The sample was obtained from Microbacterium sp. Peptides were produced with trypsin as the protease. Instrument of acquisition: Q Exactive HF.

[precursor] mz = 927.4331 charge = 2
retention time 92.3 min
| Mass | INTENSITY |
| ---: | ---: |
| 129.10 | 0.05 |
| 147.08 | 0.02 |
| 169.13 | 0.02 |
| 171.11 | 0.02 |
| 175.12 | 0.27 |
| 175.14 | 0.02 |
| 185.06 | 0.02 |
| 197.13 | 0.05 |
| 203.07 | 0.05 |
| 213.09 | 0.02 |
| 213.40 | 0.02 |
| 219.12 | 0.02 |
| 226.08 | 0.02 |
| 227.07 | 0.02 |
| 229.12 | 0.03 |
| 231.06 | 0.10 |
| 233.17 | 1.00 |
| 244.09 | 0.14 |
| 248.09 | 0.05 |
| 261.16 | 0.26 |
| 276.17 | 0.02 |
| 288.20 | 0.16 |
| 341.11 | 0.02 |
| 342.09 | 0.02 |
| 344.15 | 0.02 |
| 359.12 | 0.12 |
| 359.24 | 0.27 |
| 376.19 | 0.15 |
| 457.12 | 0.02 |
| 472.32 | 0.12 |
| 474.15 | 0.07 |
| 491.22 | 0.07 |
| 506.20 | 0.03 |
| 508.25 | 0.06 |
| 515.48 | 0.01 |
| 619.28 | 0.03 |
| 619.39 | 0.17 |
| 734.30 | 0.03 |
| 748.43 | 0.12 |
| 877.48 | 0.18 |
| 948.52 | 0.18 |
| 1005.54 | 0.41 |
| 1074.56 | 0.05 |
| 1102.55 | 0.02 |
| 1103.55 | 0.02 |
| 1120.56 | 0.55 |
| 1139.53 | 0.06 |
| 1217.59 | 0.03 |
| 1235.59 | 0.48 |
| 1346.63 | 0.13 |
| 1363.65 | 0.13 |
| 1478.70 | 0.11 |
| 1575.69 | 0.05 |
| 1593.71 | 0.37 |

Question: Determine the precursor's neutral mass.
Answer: (m/z − 1.00728) × 2 = 1852.852 Da.

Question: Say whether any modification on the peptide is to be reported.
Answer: Yes, it has deamidation on N7.

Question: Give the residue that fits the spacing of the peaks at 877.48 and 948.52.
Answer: For a gap of 71.04, the match is alanine (A), with residue mass 71.04.

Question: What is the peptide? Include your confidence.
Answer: FIDDQDN[Deamidated]GAEEFLALR
Estimated probability: 99%
Alternative assignments: -

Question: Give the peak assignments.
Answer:
ion	m/z
y1	175.12
y2	288.20
y3	359.24
y4	472.32
y5	619.39
y6	748.43
y7	877.48
y8	948.52
y9	1005.54
y10	1120.56
y11	1235.59
y12	1363.65
y14	1593.71
b2	261.16
b3	376.19
b4	491.22
b6	734.30
y10-H2O	1102.55
y10-NH3	1103.55
y11-H2O	1217.59
y12-NH3	1346.63
y14-H2O	1575.69
a2	233.17
internal-DD-CO	203.07
internal-ID	229.12
internal-DD	231.06
internal-DQ	244.09
internal-IDD	344.15
internal-DDQ	359.12
internal-DDQD	474.15